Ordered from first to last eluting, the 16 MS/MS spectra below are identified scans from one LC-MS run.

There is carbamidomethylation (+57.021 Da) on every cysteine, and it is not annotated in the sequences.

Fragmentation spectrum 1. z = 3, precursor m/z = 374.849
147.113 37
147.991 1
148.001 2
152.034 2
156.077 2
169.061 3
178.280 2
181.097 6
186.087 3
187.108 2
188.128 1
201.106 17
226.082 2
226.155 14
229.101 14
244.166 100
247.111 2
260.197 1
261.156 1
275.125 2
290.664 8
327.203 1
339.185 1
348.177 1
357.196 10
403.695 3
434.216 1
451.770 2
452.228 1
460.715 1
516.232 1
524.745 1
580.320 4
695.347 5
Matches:
1. GQNQDYRGGK, very high
Protein's organism: Homo sapiens
Peaks accounted for:
y1	147.113
y3	261.156
y5	580.320
y5 2+	290.664
y6	695.347
y6 2+	348.177
b2	186.087
y2-NH3	187.108
y7-NH3 2+	403.695
y8-NH3 2+	460.715
y9-NH3 2+	524.745
b2-NH3	169.061
internal YRGG	434.216

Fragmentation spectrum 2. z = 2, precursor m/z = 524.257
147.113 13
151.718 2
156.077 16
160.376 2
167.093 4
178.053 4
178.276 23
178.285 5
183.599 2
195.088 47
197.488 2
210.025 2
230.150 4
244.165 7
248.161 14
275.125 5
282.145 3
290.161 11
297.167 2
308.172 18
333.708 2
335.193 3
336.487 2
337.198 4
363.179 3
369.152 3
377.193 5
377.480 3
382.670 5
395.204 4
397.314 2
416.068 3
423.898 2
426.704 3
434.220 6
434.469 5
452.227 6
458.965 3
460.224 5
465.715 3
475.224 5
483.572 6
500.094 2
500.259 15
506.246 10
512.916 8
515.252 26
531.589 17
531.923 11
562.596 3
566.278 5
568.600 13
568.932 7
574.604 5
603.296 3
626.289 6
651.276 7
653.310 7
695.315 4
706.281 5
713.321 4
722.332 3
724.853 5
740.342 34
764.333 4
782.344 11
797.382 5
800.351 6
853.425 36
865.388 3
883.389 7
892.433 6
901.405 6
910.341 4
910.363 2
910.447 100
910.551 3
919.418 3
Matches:
1. HGLSSGSSSTK, very high
Peaks accounted for:
y1	147.113
y2	248.161
y3	335.193
y6	566.278
y7	653.310
y8	740.342
y9	853.425
y10	910.447
b2	195.088
b3	308.172
b4	395.204
b7	626.289
b8	713.321
b9	800.351
b10	901.405
y2-H2O	230.150
y8-H2O	722.332
y10-H2O	892.433
b3-H2O	290.161
b4-H2O	377.193
b8-H2O	695.315
b9-H2O	782.344
b10-H2O	883.389
a2	167.093
precursor-H2O 2+	515.252

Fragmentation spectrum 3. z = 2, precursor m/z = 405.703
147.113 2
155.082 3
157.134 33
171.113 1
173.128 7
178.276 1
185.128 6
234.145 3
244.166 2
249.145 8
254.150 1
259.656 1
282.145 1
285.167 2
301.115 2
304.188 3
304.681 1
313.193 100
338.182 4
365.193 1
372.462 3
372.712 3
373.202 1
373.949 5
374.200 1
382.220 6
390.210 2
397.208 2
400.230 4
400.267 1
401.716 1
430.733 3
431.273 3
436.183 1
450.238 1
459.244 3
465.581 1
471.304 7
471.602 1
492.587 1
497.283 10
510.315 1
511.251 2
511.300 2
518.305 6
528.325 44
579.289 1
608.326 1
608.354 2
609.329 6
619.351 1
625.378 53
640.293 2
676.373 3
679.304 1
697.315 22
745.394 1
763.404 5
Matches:
1. IGENYSK, high
Protein's organism: Homo sapiens
Peaks accounted for:
y1	147.113
y2	234.145
y3	397.208
y4	511.251
y5	640.293
y6	697.315
b2	171.113
y6-H2O	679.304
b3-H2O	282.145

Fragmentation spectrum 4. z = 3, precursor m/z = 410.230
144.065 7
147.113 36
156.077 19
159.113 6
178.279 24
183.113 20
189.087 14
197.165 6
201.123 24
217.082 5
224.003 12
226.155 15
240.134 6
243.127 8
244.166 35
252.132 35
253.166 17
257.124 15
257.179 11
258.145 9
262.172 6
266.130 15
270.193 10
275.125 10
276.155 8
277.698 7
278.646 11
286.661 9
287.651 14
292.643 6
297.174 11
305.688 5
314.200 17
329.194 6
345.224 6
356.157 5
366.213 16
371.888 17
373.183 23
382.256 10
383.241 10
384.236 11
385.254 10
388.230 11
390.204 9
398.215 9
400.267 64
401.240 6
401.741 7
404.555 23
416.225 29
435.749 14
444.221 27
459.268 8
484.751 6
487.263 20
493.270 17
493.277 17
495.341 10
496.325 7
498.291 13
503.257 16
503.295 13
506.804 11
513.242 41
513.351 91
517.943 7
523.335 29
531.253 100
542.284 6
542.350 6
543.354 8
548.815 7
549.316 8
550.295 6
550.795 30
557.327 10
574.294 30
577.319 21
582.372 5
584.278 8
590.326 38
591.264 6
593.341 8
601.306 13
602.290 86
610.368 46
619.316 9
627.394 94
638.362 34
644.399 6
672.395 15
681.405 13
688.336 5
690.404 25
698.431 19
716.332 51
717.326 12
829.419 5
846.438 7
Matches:
1. DTRASANLRPK, very high
Protein's organism: Homo sapiens
Peaks accounted for:
y1	147.113
y2	244.166
y3	400.267
y4	513.351
y4 2+	257.179
y5	627.394
y5 2+	314.200
y6	698.431
y9 2+	506.804
y10 2+	557.327
y10 3+	371.888
b2	217.082
b3	373.183
b4	444.221
b5	531.253
b5 2+	266.130
b6	602.290
b7	716.332
b8	829.419
y2-H2O	226.155
y3-H2O	382.256
y3-NH3	383.241
y4-H2O	495.341
y4-NH3	496.325
y5-NH3	610.368
y5-NH3 2+	305.688
y6-NH3	681.405
y9-NH3 2+	498.291
y10-NH3 2+	548.815
b3-NH3	356.157
b5-H2O	513.242
b5-H2O 2+	257.124
b6-H2O	584.278
b6-H2O 2+	292.643
b9-NH3 2+	484.751
a2	189.087
a4	416.225
a5	503.257
a6	574.294
a7	688.336
precursor-NH3 3+	404.555
internal LR	270.193
internal TRA	329.194
internal NLR	384.236
y10-NH3 2+ isotope	549.316

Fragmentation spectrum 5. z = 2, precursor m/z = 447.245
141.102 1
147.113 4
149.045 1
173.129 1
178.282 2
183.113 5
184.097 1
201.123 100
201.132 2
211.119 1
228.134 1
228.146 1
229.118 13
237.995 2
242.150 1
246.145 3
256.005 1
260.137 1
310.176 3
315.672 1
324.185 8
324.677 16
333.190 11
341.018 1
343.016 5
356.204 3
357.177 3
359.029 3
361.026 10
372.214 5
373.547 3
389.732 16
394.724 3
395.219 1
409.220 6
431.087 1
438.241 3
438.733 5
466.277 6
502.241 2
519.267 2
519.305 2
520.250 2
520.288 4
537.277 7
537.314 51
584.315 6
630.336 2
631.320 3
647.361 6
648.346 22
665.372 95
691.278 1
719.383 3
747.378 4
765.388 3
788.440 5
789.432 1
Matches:
1. DLQARYK, very high
Peaks accounted for:
y1	147.113
y2	310.176
y3	466.277
y4	537.314
y5	665.372
y5 2+	333.190
y6 2+	389.732
b2	229.118
b3	357.177
b5	584.315
b6	747.378
y4-H2O	519.305
y4-NH3	520.288
y5-NH3	648.346
y5-NH3 2+	324.677
a2	201.123
a6	719.383
precursor-H2O 2+	438.241
precursor-NH3 2+	438.733
internal AR	228.146
internal LQ	242.150
internal QAR	356.204
internal QARY	519.267

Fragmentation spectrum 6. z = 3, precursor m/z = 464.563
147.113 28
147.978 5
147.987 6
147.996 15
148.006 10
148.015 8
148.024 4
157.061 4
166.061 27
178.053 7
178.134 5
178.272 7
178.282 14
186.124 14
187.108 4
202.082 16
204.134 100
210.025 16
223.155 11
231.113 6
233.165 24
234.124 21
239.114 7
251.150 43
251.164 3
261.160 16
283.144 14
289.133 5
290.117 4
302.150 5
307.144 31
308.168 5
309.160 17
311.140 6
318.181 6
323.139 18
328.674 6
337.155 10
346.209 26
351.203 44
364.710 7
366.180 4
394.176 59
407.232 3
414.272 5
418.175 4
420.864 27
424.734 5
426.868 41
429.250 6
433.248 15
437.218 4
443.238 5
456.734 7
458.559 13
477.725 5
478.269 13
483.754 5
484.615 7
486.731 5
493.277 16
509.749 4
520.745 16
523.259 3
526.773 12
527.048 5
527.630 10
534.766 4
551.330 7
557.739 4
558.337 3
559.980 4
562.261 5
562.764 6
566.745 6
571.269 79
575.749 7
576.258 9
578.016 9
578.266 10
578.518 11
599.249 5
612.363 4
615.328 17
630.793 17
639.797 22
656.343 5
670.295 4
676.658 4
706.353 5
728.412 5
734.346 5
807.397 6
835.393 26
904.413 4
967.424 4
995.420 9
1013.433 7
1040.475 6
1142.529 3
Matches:
1. IHTGERVYECK, very high
Peaks accounted for:
y1	147.113
y2	307.144
y4	599.249
y8	1040.475
y8 2+	520.745
y9 2+	571.269
y10 2+	639.797
y10 3+	426.868
b2	251.150
y2-H2O	289.133
y2-NH3	290.117
y3-H2O	418.175
y9-H2O 2+	562.261
y10-H2O 2+	630.793
a2	223.155
precursor-H2O 3+	458.559
y9-H2O 2+ isotope	562.764

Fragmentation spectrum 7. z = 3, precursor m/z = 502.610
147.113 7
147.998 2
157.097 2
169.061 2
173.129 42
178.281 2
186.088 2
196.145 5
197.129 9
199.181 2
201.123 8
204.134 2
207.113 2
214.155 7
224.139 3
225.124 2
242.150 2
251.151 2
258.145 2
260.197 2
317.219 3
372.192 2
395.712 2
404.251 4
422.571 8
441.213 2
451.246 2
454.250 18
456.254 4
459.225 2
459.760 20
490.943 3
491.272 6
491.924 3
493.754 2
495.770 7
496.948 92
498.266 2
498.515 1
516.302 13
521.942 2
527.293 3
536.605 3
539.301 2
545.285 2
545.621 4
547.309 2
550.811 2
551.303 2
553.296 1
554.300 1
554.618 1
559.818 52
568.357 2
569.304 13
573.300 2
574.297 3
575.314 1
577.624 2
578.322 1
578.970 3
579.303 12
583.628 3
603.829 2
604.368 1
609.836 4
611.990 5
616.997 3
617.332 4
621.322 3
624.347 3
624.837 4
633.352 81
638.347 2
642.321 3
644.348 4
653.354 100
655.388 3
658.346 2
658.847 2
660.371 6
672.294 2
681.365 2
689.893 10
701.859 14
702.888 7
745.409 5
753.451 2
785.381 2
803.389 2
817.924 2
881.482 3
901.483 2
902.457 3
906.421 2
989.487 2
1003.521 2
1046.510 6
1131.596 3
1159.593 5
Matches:
1. TVSLRSEETVSGLK, very high
Peaks accounted for:
y1	147.113
y2	260.197
y3	317.219
y4	404.251
y6	604.368
y10 2+	553.296
y11 2+	609.836
y12 2+	653.354
y13 2+	702.888
b2	201.123
b8	902.457
y12-H2O 2+	644.348
a2	173.129
internal SGL	258.145
Another precursor seems to contribute: AGLRVSAPEVSVGHK, 3+, precursor 502.95. Ions: b3 242.150, y5 527.293, b7 655.388, b9 881.482

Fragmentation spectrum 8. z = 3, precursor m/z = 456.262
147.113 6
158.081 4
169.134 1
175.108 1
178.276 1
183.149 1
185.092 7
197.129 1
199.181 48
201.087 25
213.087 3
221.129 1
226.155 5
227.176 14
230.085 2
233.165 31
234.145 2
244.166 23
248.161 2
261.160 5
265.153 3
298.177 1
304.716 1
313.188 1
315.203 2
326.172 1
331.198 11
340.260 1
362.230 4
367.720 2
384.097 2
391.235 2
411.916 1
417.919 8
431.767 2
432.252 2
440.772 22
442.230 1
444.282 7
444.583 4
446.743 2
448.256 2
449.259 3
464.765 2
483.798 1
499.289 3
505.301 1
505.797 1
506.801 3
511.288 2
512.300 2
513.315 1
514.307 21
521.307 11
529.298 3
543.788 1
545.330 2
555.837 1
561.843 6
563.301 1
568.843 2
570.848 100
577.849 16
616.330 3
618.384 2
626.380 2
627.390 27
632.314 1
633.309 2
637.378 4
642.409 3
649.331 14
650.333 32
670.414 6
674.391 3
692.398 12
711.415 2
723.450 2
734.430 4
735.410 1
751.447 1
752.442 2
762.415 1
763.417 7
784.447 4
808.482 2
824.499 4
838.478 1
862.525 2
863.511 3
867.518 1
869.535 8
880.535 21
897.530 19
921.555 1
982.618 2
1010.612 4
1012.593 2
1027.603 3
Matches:
1. DPLLRGVSPTPSK, high
Protein's organism: Homo sapiens
Peaks accounted for:
y1	147.113
y2	234.145
y3	331.198
y5	529.298
y5 2+	265.153
y6	616.330
y9 2+	464.765
y10 2+	521.307
y11 2+	577.849
y12 2+	626.380
y12 3+	417.919
b2	213.087
b3	326.172
b7	751.447
b8	838.478
y3-H2O	313.188
y5-H2O	511.288
y10-H2O 2+	512.300
y11-H2O 2+	568.843
a2	185.092
a7	723.450
Another precursor seems to contribute: LILFPRKPSAPK, 3+, precursor 456.29. Ions: b2 227.176, y2 244.166, y3 315.203, b3 340.260, y5 499.289, y8 880.535, y9 1027.603

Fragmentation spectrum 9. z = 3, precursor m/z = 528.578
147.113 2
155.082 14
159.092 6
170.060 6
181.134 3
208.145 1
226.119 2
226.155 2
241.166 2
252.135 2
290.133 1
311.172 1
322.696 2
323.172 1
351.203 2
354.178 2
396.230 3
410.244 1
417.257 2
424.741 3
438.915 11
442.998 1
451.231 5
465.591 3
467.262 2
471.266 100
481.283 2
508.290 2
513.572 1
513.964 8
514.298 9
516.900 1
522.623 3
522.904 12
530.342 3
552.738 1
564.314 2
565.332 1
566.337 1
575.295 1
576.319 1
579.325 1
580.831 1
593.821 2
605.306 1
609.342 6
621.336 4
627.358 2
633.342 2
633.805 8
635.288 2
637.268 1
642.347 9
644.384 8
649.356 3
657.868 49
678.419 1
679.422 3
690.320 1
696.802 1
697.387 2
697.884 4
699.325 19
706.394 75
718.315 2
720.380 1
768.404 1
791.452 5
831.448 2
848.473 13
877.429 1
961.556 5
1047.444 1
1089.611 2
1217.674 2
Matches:
1. WMYRGEWSHGFK, high
Peaks accounted for:
y1	147.113
y3	351.203
y5	575.295
y10 2+	633.805
y11 2+	699.325
y11-H2O 2+	690.320
b10-NH3 2+	637.268
a2	290.133
precursor-NH3 3+	522.904
immonium W	159.092

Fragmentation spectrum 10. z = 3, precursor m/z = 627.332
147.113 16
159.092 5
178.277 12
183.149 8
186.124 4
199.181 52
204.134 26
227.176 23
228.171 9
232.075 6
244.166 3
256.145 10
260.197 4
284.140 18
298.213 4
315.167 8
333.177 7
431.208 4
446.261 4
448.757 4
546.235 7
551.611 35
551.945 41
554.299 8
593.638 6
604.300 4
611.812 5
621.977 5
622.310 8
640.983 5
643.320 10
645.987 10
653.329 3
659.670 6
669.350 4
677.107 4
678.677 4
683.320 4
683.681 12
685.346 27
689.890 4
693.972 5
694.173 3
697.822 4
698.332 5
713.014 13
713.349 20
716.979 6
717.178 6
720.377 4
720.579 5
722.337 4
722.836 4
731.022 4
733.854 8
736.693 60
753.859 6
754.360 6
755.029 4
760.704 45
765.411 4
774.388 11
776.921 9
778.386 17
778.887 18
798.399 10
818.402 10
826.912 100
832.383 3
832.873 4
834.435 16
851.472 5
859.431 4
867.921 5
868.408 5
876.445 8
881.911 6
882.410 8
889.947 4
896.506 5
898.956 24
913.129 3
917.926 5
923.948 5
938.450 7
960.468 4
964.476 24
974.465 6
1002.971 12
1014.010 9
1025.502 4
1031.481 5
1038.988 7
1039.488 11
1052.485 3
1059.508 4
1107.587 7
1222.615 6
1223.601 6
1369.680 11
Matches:
1. KVPWFDQQNGRTYLK, very high
Protein's organism: Homo sapiens
Peaks accounted for:
y1	147.113
y2	260.197
y7	851.472
y9	1107.587
y9 2+	554.299
y10	1222.615
y10 2+	611.812
y11	1369.680
y11 2+	685.346
y12 2+	778.386
y13 2+	826.912
y13 3+	551.611
y14 2+	876.445
b2	228.171
y13-NH3 2+	818.402
internal PWF	431.208
internal PWFD	546.235
immonium W	159.092
y13 3+ isotope	551.945
y12 2+ isotope	778.887

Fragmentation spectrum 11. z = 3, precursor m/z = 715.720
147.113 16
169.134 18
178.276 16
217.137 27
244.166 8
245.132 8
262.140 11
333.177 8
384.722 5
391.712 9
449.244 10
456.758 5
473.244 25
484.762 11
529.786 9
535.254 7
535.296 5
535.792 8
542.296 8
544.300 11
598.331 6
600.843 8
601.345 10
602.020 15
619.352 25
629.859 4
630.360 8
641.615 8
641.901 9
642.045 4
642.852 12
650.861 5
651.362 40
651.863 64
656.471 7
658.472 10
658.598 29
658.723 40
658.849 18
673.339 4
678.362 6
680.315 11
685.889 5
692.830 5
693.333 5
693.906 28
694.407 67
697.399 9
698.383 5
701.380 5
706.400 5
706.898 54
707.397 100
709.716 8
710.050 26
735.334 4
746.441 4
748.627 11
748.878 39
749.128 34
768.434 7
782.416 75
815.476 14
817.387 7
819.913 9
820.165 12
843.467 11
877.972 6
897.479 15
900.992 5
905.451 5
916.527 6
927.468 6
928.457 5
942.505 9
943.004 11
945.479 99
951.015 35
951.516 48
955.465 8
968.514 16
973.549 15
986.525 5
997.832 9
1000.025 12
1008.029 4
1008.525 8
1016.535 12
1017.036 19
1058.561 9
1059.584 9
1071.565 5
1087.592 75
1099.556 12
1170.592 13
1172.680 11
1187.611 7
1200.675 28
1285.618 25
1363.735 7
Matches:
1. LMTVRTITGNIYYARSGTK, very high
Peaks accounted for:
y1	147.113
y6	619.352
y7	782.416
y7 2+	391.712
y8	945.479
y8 2+	473.244
y9	1058.561
y9 2+	529.786
y17 2+	951.015
y18 2+	1016.535
b2	245.132
b5	601.345
b7	815.476
b8	916.527
b9	973.549
b10	1087.592
b10 2+	544.300
b11	1200.675
b11 2+	600.843
b12	1363.735
b18 2+	1000.025
y8-H2O	927.468
y8-NH3	928.457
y17-NH3 2+	942.505
y18-NH3 2+	1008.029
b10-H2O 2+	535.296
b10-NH3 2+	535.792
a2	217.137
a11	1172.680
precursor-H2O 3+	709.716
precursor-NH3 3+	710.050
y17-NH3 2+ isotope	943.004
y17 2+ isotope	951.516
y18-NH3 2+ isotope	1008.525
y18 2+ isotope	1017.036

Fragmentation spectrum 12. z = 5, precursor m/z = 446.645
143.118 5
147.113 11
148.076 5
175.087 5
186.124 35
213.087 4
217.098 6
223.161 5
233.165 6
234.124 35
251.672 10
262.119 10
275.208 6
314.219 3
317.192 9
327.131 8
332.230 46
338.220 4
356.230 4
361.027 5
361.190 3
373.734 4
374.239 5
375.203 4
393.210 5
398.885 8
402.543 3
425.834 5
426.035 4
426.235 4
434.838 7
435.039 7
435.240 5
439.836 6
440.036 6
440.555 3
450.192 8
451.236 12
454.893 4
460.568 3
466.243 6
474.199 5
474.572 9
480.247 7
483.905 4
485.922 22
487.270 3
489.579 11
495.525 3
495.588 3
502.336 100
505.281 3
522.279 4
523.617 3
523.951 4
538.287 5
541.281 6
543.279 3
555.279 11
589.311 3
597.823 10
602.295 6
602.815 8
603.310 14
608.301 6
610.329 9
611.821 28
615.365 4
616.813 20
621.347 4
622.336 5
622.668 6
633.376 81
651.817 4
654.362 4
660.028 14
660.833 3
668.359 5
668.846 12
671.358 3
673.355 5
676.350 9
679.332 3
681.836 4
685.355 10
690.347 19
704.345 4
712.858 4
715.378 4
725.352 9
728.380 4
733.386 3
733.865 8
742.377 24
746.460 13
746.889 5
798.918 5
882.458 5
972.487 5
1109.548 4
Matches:
1. NFIHRDVKPDNFLMGLGKK, very high
Peaks accounted for:
y1	147.113
y2	275.208
y3	332.230
y4 2+	223.161
y5	502.336
y5 2+	251.672
y6	633.376
y6 2+	317.192
y7	746.460
y7 2+	373.734
y11 2+	610.329
b2	262.119
b3	375.203
b5	668.359
b7	882.458
b10 2+	611.821
b11 2+	668.846
b12 2+	742.377
b13 2+	798.918
y3-H2O	314.219
b10-H2O 2+	602.815
b10-NH3 2+	603.310
b12-NH3 2+	733.865
a2	234.124
internal GK	186.124
internal PD	213.087
internal PDN	327.131
internal GLGK	356.230
internal PDNF	474.199
internal IHRD	522.279

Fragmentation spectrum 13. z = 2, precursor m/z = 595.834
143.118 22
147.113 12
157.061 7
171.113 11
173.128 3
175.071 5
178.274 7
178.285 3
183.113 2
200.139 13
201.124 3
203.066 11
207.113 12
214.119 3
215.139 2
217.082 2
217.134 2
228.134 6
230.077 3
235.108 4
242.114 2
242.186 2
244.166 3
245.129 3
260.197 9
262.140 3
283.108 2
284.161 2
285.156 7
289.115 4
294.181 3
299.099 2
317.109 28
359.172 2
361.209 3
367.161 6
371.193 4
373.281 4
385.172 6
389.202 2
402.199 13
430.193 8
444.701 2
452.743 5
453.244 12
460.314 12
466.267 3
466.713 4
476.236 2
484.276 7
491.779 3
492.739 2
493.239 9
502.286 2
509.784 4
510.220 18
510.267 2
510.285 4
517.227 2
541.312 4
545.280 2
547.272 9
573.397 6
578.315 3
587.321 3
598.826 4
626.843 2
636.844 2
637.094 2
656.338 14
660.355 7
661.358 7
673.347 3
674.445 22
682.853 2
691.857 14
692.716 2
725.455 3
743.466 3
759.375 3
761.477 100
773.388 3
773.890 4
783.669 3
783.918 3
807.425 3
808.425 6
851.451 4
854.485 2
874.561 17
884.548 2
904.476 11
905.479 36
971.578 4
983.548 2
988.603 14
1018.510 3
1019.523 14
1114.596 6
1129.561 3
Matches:
1. SDNISTISILK, very high
Peaks accounted for:
y1	147.113
y2	260.197
y3	373.281
y4	460.314
y5	573.397
y6	674.445
y7	761.477
y8	874.561
y9	988.603
b2	203.066
b3	317.109
b4	430.193
b5	517.227
y2-H2O	242.186
y7-H2O	743.466
y9-NH3	971.578
b3-H2O	299.099
a2	175.071
a3	289.115
a4	402.199
precursor-NH3 2+	587.321
internal STIS	389.202

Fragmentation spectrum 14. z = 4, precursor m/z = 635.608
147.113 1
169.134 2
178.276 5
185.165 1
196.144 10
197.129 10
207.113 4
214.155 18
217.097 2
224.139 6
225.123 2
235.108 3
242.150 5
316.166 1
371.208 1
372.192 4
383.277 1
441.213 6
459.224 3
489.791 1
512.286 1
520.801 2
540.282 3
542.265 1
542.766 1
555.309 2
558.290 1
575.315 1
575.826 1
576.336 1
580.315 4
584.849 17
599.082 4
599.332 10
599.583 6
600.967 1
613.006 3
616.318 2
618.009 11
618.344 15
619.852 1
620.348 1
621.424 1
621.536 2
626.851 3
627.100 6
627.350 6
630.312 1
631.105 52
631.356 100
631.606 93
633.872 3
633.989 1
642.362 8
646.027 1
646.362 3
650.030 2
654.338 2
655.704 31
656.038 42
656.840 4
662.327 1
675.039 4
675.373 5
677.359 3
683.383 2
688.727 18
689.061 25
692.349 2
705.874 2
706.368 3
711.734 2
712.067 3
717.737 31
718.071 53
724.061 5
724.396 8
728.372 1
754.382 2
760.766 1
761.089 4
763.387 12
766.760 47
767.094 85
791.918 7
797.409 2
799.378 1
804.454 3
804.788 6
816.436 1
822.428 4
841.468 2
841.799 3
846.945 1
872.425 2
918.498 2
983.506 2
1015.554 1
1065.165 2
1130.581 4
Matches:
1. QIFSVILRPSDDNPVRANLRTK, very high
Peaks accounted for:
y1	147.113
y10 2+	584.849
y11 2+	642.362
y15 3+	580.315
y16 3+	618.009
y17 3+	655.704
y18 3+	688.727
y19 3+	717.737
y20 3+	766.760
y21 3+	804.454
b2	242.150
b5	575.315
b14 2+	791.918
y10-NH3 2+	576.336
b2-H2O	224.139
b2-NH3	225.123
b3-H2O	371.208
b3-NH3	372.192
b4-NH3	459.224
b5-NH3	558.290
b11-H2O 2+	619.852
b12-H2O 2+	677.359
a2	214.155
precursor-H2O 4+	631.105
precursor-NH3 4+	631.356
internal PV-CO	169.134
internal PV	197.129
internal FS-CO	207.113
internal FS-H2O	217.097
internal FS	235.108
internal ILR	383.277
y16 3+ isotope	618.344
b11-H2O 2+ isotope	620.348
precursor-NH3 4+ isotope	631.606
y17 3+ isotope	656.038
y18 3+ isotope	689.061
y19 3+ isotope	718.071
y20 3+ isotope	767.094
y21 3+ isotope	804.788

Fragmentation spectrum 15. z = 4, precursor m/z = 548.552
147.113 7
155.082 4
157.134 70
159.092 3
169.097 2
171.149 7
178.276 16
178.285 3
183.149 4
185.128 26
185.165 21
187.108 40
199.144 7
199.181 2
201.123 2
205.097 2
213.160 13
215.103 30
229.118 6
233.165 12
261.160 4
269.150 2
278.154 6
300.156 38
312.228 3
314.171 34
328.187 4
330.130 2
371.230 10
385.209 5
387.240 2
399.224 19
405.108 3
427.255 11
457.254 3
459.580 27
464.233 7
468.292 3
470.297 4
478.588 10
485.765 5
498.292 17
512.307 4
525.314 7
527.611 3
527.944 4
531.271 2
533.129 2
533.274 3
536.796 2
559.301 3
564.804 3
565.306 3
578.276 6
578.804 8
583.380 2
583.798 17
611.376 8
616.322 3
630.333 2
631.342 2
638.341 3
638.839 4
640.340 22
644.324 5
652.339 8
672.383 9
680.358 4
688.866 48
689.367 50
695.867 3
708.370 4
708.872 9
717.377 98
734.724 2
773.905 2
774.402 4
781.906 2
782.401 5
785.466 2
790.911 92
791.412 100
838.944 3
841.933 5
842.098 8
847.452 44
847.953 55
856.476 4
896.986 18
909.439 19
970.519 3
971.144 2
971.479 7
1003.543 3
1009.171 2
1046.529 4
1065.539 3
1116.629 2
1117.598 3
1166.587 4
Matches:
1. ALDVVLFGPLTRPPHNWMK, very high
Peaks accounted for:
y1	147.113
y2	278.154
y3	464.233
y4	578.276
y7	909.439
y8	1065.539
y8 2+	533.274
y9	1166.587
y9 2+	583.798
y10 2+	640.340
y11 2+	688.866
y11 3+	459.580
y12 2+	717.377
y12 3+	478.588
y13 2+	790.911
y13 3+	527.611
y14 2+	847.452
y14 3+	565.306
y15 2+	896.986
b2	185.128
b3	300.156
b4	399.224
b5	498.292
b6	611.376
y11-NH3 2+	680.358
y12-H2O 2+	708.370
y13-H2O 2+	781.906
y13-NH3 2+	782.401
y14-NH3 2+	838.944
a2	157.134
a4	371.230
a5	470.297
a6	583.380
internal GP	155.082
internal VV-CO	171.149
internal VL-CO	185.165
internal DV-CO	187.108
internal VV	199.144
internal LD-CO	201.123
internal FG	205.097
internal VL	213.160
internal DV	215.103
internal LD	229.118
internal LF-CO	233.165
internal LF	261.160
internal VVL	312.228
internal DVV	314.171
internal LDV	328.187
internal LDVV	427.255
internal PLTR	468.292
immonium W	159.092
y13 3+ isotope	527.944
y11 2+ isotope	689.367
y13 2+ isotope	791.412
y14 2+ isotope	847.953

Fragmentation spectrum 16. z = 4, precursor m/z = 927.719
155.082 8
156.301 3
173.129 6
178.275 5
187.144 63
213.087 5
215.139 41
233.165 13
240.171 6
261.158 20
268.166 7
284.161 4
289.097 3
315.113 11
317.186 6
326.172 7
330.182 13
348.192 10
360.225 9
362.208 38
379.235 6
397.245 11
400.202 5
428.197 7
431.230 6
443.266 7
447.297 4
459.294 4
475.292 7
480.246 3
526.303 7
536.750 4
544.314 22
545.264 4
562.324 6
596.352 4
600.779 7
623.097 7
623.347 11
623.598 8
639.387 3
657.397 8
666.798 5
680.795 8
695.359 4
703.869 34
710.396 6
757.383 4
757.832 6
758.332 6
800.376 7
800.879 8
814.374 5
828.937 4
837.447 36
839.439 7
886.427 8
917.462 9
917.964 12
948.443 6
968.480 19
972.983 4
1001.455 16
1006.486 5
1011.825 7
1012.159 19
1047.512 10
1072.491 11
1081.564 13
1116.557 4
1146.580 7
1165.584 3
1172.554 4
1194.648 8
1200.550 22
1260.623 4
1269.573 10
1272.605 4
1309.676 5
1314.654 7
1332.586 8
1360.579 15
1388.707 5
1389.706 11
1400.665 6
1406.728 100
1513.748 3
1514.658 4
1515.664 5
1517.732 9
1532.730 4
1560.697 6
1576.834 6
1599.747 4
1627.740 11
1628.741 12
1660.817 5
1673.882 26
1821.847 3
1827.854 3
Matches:
1. TLFLSIPESRSSIEDAQCPGLPDLIEENHVVNK, very high
Protein's organism: Homo sapiens
Peaks accounted for:
y2	261.158
y3	360.225
y4	459.294
y5	596.352
y6	710.396
y7	839.439
y8	968.480
y9	1081.564
y10	1194.648
y11	1309.676
y12	1406.728
y12 2+	703.869
y14	1576.834
y15	1673.882
y15 2+	837.447
y16 2+	917.462
y27 3+	1011.825
b2	215.139
b3	362.208
b4	475.292
b5	562.324
y12-H2O	1388.707
y12-NH3	1389.706
y12-NH3 2+	695.359
y15-NH3 2+	828.937
y17-NH3 2+	972.983
b5-H2O	544.314
b6-H2O	657.397
a2	187.144
a4	447.297
internal PG	155.082
internal PD	213.087
internal PGL	268.166
internal QC	289.097
internal CPG	315.113
internal LPD	326.172
internal FLS-H2O	330.182
internal FLS	348.192
internal CPGL	428.197
internal PGLPD	480.246
y16 2+ isotope	917.964
y27 3+ isotope	1012.159

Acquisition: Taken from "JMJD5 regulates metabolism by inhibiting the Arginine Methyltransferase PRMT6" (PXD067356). The study covers Homo sapiens and Mus musculus. PAC digest on HILIC beads (KingFisher) with trypsin; nanoLC on 25 cm Aurora C18 column, 70 min gradient; Orbitrap Fusion Lumos, DIA mode (45 windows). Sample details: genotype: JMJD5 catalytically dead mutant. Protease used: trypsin. Acquired on Orbitrap Fusion Lumos with HCD.